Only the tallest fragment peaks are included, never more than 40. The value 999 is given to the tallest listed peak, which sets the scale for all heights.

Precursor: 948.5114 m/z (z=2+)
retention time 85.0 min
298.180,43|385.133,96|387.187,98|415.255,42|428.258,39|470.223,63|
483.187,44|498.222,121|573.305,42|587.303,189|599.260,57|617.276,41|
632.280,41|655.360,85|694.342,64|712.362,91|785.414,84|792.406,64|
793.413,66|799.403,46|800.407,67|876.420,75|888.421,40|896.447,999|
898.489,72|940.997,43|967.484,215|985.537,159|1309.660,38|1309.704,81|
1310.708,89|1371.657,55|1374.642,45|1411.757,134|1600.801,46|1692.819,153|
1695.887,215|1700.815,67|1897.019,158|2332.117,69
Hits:
1. TVITGDPNLSLDELGVPR - probable, 90%
Modified residues: none
Mass error: +4.3 ppm
Neutral mass: 1895.008 Da
Labelled peaks: y16 = 1695.887, b6 = 587.303, y9 = 985.537, int. ITGD = 387.187, y12 iso1 = 1310.708, y12++ = 655.360, y7 = 785.414, y12 = 1309.704, y8 = 898.489, b4 = 415.255, y4 = 428.258

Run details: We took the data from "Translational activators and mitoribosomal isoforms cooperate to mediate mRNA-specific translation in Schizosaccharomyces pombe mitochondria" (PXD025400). In terms of species, the sample is from Schizosaccharomyces pombe 927. Sample details: material: mitochondria; extract: anti-cMyc immunoprecipitate. Proteins were digested with trypsin. Acquisition was done on timsTOF Pro.